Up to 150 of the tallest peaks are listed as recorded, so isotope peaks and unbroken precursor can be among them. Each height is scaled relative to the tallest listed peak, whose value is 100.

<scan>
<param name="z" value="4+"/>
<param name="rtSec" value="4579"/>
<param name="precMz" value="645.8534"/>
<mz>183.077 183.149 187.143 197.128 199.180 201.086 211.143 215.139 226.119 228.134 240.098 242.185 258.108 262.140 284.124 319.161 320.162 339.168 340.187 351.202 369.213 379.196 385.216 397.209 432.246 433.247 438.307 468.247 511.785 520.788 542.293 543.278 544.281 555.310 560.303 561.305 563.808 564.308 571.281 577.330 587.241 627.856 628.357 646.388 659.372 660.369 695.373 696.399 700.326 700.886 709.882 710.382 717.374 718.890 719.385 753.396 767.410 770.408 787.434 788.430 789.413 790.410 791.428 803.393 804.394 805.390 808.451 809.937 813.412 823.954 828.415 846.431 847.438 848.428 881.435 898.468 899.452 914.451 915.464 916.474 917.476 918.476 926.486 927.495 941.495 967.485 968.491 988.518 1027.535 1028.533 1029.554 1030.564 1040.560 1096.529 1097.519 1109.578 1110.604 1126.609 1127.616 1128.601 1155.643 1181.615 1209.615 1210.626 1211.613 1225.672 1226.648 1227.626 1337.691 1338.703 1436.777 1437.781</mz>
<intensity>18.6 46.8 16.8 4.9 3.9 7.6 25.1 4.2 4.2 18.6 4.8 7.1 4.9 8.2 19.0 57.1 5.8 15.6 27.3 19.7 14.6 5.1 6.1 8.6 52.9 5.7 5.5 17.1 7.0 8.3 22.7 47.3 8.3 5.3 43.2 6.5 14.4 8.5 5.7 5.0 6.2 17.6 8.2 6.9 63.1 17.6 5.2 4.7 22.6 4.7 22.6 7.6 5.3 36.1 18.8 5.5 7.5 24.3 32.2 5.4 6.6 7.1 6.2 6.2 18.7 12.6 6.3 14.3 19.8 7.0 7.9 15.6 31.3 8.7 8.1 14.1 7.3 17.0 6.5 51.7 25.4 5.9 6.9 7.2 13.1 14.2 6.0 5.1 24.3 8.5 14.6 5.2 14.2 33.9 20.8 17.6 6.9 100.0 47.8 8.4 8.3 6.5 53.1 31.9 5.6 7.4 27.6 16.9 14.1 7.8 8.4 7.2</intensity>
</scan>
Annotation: [(183.077, "b2-H2O"), (183.149, "internal-PI-CO"), (187.143, "internal-TL-CO"), (197.128, "internal-VP"), (201.086, "b2"), (211.143, "internal-PI"), (215.139, "internal-TL"), (228.134, "internal-QV"), (240.098, "internal-EQ-H2O"), (242.185, "internal-IK"), (258.108, "internal-EQ"), (262.140, "y2"), (284.124, "b3-H2O"), (319.161, "y3"), (320.162, "y3 M+1"), (340.187, "internal-PIE"), (385.216, "y7-H2O^2"), (397.209, "b4-H2O"), (432.246, "y4"), (433.247, "y4 M+1"), (438.307, "internal-IKVP"), (468.247, "internal-PIEQ"), (542.293, "y5-H2O"), (543.278, "y5-NH3"), (544.281, "y5-NH3 M+1"), (560.303, "y5"), (561.305, "y5 M+1"), (563.808, "y10^2"), (564.308, "y10^2 M+1"), (659.372, "y6"), (660.369, "y6 M+1"), (695.373, "internal-PIEQVQ"), (718.890, "b13-H2O^2"), (767.410, "b14-H2O^2"), (770.408, "y7-NH3"), (787.434, "y7"), (823.954, "b15-H2O^2"), (898.468, "y8-H2O"), (899.452, "y8-NH3"), (916.474, "y8"), (917.476, "y8 M+1"), (918.476, "y8 M+2"), (967.485, "b9-H2O"), (968.491, "b9-H2O M+1"), (1029.554, "y9"), (1030.564, "y9 M+1"), (1096.529, "b10-H2O"), (1097.519, "b10-NH3"), (1109.578, "y10-NH3"), (1126.609, "y10"), (1127.616, "y10 M+1"), (1209.615, "b11-H2O"), (1210.626, "b11-H2O M+1"), (1225.672, "y11"), (1227.626, "b11"), (1337.691, "b12-H2O"), (1338.703, "b12-H2O M+1"), (1436.777, "b13-H2O"), (1437.781, "b13-H2O M+1")]
Likeliest peptide: EATLIRDGEEIKVPIEQVQIGDK
Certainty: 99%
Modified residues: none
Chemical formula: C112H190N30O39
Monoisotopic mass: 2579.3806 Da
Explained intensity: 68%
From protein: Copper-exporting P-type ATPase (copA, Q8DVP6)
Protein positions: 235-257
Neutral mass: 2579.384 Da
Order not shown by the fragments: E1-A2, T3-I11, D22-K23

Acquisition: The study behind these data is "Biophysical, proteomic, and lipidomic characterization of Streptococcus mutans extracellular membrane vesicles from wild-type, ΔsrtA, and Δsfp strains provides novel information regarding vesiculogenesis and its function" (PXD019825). This one is from Streptococcus mutans serotype C. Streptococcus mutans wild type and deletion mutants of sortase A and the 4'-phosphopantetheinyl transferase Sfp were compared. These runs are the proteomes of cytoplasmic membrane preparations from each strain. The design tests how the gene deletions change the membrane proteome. Sample conditions: material: cytoplasmic membrane; medium: Terleckyj defined medium; genotype: sfp deletion. The digestion used trypsin. The mass spectrometer used for acquisition was Q Exactive HF.